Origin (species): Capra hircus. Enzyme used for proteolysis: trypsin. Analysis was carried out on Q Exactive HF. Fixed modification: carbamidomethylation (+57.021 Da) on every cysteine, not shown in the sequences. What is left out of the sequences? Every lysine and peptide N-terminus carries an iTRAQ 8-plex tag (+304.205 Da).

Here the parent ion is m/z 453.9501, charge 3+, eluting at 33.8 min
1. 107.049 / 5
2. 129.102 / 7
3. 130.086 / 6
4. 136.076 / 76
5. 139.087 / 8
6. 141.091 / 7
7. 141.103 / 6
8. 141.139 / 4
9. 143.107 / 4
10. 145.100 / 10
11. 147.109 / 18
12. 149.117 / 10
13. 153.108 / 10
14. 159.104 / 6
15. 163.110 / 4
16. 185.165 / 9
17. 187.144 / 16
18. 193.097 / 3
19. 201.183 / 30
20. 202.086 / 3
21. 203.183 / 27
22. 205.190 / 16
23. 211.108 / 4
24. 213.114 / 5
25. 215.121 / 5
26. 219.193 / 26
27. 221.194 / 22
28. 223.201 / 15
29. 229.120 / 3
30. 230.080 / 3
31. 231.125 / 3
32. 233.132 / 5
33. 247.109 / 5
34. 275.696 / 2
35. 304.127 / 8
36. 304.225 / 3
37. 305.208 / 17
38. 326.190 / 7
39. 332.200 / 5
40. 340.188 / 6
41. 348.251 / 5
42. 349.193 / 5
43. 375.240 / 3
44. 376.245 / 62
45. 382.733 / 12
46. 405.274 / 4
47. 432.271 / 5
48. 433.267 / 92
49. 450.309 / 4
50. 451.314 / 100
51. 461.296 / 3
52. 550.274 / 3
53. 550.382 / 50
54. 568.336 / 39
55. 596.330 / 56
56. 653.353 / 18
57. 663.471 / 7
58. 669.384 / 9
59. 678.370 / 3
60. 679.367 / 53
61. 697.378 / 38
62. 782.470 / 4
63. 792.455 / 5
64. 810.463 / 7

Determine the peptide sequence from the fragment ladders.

Precursor record: m/z 453.9501 | charge 3+ | neutral mass 1358.828 Da.

The y ladder begins at 19.018 (water plus a proton) and is read from the C-terminus:
y1 451.314: +432.296 = K(+304.21)
y2 550.382: +99.068 = V
y3 663.471: +113.089 = L/I
From the last y ion to the intact peptide (MH+): 696.36 = residues not identified by this step

Beginning at a proton (1.007), read the b ions from the N-terminus:
b1 376.245: +375.238 = A with the terminal +304.21
b2 433.267: +57.022 = G
b3 596.330: +163.063 = Y
b4 697.378: +101.048 = T
b5 810.463: +113.085 = L/I
From: last b ion; to: whole peptide (MH+ - H2O); difference: 531.36 = tentatively K(+304.21) + V, order unknown

The peptide matched here is AGYTLVK; its mass is calculated as 1358.838 Da. Note that the steps do not separate L from I.

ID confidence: confident
Peak labels: 451.314 = y(1); 550.382 = y(2); 275.696 = y(2)++; 663.471 = y(3); 376.245 = b(1); 433.267 = b(2); 596.330 = b(3); 697.378 = b(4); 810.463 = b(5); 679.367 = b(4)-H2O; 792.455 = b(5)-H2O; 348.251 = a(1); 405.274 = a(2); 568.336 = a(3); 669.384 = a(4); 782.470 = a(5); 136.076 = imm. Y; 305.208 = cleaved tag